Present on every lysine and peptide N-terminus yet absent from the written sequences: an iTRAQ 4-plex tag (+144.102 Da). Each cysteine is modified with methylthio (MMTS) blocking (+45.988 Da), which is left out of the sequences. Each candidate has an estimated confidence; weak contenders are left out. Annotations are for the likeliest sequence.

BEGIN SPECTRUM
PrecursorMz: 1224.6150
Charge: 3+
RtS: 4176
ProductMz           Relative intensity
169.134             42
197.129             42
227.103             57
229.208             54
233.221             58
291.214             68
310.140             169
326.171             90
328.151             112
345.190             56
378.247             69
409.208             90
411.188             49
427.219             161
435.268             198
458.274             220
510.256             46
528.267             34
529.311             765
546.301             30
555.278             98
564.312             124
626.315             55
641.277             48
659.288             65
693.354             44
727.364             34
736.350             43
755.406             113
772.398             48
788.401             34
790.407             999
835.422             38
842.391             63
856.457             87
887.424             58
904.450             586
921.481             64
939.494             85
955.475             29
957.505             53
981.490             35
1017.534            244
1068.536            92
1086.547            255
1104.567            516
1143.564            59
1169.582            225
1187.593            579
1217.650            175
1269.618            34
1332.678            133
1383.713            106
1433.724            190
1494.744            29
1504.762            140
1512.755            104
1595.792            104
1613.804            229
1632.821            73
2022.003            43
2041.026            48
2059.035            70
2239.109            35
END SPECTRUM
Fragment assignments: {"291.214": "y1 +K", "378.247": "y2 +S", "435.268": "y3 +G", "564.312": "y4 +E", "693.354": "y5 +E", "790.407": "y6 +P", "904.450": "y7 +N", "1017.534": "y8 +L", "1104.567": "y9 +S", "1217.650": "y10 +L", "1332.678": "y11 +D", "1433.724": "y12 +T", "1504.762": "y13 +A", "1632.821": "y14 +Q", "981.490": "y17 2+ +ETV", "2059.035": "y18 +P", "345.190": "b2 +AE", "458.274": "b3 +L", "529.311": "b4 +A", "755.406": "b6 +PE", "856.457": "b7 +T", "957.505": "b8 +T", "1086.547": "b9 +E", "1187.593": "b10 +T", "1383.713": "b12 +PV", "1512.755": "b13 +E", "1613.804": "b14 +T", "2239.109": "b20", "546.301": "y4-H2O", "772.398": "y6-H2O", "887.424": "y7-NH3", "2041.026": "y18-H2O", "939.494": "b8-H2O", "1068.536": "b9-H2O", "1169.582": "b10-H2O", "1494.744": "b13-H2O", "1595.792": "b14-H2O", "2022.003": "b18-H2O", "169.134": "internal-PV-CO", "197.129": "internal-PV", "227.103": "internal-PE", "310.140": "internal-PET-H2O", "326.171": "internal-PVE", "328.151": "internal-PET", "427.219": "internal-ETPV", "555.278": "internal-PETVQ", "626.315": "internal-PETVQA", "659.288": "internal-PETTET"}
Peptide call: AELAPETTETPVETPETVQATDLSLNPEEGSK (firm)
Modified residues: only the fixed ones | Chemical formula: C151[13C]6H255N37[15N]2O61 | Monoisotopic mass: 3670.8193 Da | Precursor mass error: +1.1 ppm | From protein: Proline-rich transmembrane protein 2 (Prrt2, E9PUL5) | Precursor neutral mass: 3670.823 Da

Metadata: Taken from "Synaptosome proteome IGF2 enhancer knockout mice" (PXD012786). The sample is from Mus musculus. Sample details: strain: 129S1 background; material: striatal synaptosomes; itraq channels: wild type and Igf2 enhancer knockout striatum pools. Digestion enzyme: trypsin. Acquired on Q Exactive.